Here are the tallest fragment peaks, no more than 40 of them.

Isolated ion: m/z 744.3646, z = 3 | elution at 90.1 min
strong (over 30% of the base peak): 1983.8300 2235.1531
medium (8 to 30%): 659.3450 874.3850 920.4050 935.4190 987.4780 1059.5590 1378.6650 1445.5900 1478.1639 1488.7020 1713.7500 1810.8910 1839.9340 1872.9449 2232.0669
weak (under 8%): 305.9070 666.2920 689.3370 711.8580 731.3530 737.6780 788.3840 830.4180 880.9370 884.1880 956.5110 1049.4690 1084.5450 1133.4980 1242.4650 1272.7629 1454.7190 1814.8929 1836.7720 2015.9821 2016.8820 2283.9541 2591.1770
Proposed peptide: IDEINKELNQVM(ox)EQLGDAR
Assignment confidence: 60%
Observed mass: 2230.072 Da
What each peak is:
659.3450,y6
788.3840,y7
880.9370,y15^2
935.4190,y8
1454.7190,y13-CH4SO

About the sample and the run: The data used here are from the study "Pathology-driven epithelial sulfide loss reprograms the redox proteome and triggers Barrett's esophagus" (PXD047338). The sample was prepared from Homo sapiens. Recorded for this sample: material: esophageal biopsy. Enzyme: trypsin. Acquisition instrument: timsTOF Pro 2.